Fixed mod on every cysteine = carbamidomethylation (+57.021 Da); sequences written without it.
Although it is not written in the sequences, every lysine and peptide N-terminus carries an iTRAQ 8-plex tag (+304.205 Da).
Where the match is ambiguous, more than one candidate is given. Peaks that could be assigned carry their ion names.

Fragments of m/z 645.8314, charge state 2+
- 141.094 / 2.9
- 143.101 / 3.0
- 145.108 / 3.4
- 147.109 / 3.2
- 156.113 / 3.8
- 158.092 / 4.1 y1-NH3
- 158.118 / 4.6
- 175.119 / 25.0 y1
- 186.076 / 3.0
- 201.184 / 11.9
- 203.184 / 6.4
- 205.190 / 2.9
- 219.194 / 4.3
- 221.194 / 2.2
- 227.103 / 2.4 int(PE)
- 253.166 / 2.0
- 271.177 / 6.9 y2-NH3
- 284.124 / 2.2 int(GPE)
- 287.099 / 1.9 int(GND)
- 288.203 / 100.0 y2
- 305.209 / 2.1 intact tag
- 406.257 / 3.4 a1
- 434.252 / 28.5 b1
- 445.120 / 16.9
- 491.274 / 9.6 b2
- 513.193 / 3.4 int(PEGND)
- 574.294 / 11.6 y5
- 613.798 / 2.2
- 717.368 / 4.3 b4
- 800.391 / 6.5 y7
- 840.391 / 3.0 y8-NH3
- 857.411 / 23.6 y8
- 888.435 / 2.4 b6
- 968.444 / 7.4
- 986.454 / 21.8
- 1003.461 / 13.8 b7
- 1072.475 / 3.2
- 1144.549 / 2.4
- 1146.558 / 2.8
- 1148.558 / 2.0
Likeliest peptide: EGPEGNDIR
Confidence: 99%
Other possibilities: none
Mods: only the fixed ones
Molecular formula: C46[13C]7H87N16[15N]O20
Calculated mass: 1289.6518 Da
Share of listed intensity explained: 69%
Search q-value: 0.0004
Order not shown by the fragments: P3-E4, G5-N6

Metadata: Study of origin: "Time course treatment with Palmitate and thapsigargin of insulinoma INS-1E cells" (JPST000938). The origin of the sample is Rattus rattus. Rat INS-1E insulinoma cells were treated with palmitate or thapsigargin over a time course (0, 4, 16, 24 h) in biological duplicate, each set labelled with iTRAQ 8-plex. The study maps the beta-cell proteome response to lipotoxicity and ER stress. Experimental condition: material: INS-1E insulinoma cells; strain: INS-1E. Protease used: trypsin. Acquisition: HCD on LTQ Orbitrap Velos.